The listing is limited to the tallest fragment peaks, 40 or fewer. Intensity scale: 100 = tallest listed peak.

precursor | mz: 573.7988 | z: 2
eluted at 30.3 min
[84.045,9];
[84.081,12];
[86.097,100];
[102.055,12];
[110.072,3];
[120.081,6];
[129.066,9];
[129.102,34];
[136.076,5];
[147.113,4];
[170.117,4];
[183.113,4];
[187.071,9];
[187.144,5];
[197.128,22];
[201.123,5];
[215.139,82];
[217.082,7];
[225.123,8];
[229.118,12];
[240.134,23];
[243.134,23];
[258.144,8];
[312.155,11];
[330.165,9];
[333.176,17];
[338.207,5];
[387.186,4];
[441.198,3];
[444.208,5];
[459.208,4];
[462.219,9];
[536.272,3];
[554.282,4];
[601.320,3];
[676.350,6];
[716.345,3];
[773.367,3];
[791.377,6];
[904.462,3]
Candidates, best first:
  EILDTIEKEG | confident
PTMs: none | Share of listed intensity explained: 76% | Bond coverage: 5 of 9 | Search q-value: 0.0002 | Neutral mass: 1145.583 Da
Ion assignments: 86.097 is immonium L/I, 215.139 is a2, 240.134 is EK-H2O internal, 243.134 is b2, 333.176 is y3, 84.081 is immonium K-NH3, 102.055 is a1, 229.118 is LD internal, 462.219 is y4, 187.071 is y2-H2O, 84.045 is immonium E-H2O, 330.165 is y6-NH3(2+), 225.123 is b2-H2O, 258.144 is EK internal, 217.082 is DT internal, 676.350 is y6, 791.377 is y7, 201.123 is LD-CO internal, 338.207 is b3-H2O, 444.208 is y4-H2O, 554.282 is b5-H2O, 459.208 is DTIE internal, 387.186 is y7-H2O(2+), 904.462 is y8, 773.367 is y7-H2O

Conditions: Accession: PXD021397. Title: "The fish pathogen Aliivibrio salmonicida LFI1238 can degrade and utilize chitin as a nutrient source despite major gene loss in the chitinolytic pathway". Taxonomy: Aliivibrio salmonicida LFI1238. Cultures in minimal medium with 1% beta-chitin harvested at mid-exponential phase; supernatant, pellet and chitin-bound fractions; BugBuster lysis, TCA precipitation, short SDS-gel cleanup, in-gel trypsin digestion, C18 ZipTip; label-free LC-MS/MS on Q Exactive. Recorded for this sample: strain: LFI1238; medium: minimal medium with 1% beta-chitin as sole carbon source; time: mid-exponential phase. The sample was digested using trypsin. These are HCD spectra acquired on Q Exactive.